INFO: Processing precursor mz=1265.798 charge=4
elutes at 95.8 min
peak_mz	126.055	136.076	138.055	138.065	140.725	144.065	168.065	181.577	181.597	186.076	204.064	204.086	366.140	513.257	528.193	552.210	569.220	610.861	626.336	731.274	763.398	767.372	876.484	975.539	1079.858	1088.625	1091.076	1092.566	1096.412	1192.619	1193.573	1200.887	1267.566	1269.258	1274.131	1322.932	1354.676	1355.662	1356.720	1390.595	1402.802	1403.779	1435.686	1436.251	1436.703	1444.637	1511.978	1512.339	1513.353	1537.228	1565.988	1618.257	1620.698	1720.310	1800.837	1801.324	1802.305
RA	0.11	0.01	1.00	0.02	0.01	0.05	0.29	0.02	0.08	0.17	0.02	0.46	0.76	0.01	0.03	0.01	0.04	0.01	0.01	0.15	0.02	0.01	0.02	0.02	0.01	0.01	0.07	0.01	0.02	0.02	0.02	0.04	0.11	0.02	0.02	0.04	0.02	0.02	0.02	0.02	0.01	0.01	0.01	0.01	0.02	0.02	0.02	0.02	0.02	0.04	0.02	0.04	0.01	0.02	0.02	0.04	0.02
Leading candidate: NSFNISNLLVLHLSHNR, glycosylated (about 3082 Da of glycan, composition uncertain)
Reliability: good, 90%
Not ruled out: nothing close
Peak assignments: 138.06 is HexNAc fragment, 144.07 is HexNAc fragment, 168.07 is HexNAc-2H2O, 186.08 is HexNAc-H2O, 204.09 is HexNAc, 366.14 is HexHexNAc, 513.26 is y4, 528.19 is Hex2HexNAc, 626.34 is y5, 763.40 is y6, 876.48 is y7, 975.54 is y8, 1088.63 is y9, 1091.08 is Y1++, 1192.62 is Y2++, 1354.68 is Y4++, 1402.80 is y12, 1435.69 is Y5++

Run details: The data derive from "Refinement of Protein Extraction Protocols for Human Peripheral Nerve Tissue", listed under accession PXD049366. This sample is of Homo sapiens origin. The protein sample was treated with trypsin for digestion. Acquired on Orbitrap Eclipse with HCD.